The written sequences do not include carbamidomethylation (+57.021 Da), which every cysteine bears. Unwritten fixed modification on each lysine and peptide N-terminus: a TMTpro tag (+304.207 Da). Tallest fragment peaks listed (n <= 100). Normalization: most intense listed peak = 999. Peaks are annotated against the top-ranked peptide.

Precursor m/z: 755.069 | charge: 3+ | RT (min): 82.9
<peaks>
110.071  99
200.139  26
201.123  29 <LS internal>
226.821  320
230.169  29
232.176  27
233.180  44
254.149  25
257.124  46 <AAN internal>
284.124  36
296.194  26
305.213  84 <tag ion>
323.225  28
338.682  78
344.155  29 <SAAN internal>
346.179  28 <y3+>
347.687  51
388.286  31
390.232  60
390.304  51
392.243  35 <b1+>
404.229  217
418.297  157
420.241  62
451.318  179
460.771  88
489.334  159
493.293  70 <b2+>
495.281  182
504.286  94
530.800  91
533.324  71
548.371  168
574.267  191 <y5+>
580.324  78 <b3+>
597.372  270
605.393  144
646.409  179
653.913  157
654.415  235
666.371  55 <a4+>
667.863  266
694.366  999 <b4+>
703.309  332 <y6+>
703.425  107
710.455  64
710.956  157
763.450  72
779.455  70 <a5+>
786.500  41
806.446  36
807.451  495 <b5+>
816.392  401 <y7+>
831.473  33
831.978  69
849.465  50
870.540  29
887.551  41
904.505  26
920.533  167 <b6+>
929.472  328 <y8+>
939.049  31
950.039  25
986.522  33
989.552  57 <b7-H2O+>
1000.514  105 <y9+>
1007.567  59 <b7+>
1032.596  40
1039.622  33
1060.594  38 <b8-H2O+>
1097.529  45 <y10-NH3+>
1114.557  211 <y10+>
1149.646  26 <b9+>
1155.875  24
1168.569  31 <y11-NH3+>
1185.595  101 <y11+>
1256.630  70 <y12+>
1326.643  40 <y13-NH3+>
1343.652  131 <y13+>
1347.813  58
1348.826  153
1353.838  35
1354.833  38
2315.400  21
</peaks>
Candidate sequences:
- STSNILSAANALIENNNGR - 0.99
Formula: C87[13C]7H160N28[15N]2O34
Intensity explained: 47%
Backbone bonds with an ion: 15 of 18
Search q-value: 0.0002
Precursor neutral mass: 2262.185 Da
Stretches of unproven order: N17-R19

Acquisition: Proteolytic enzyme: trypsin. MS used: Orbitrap Fusion Lumos.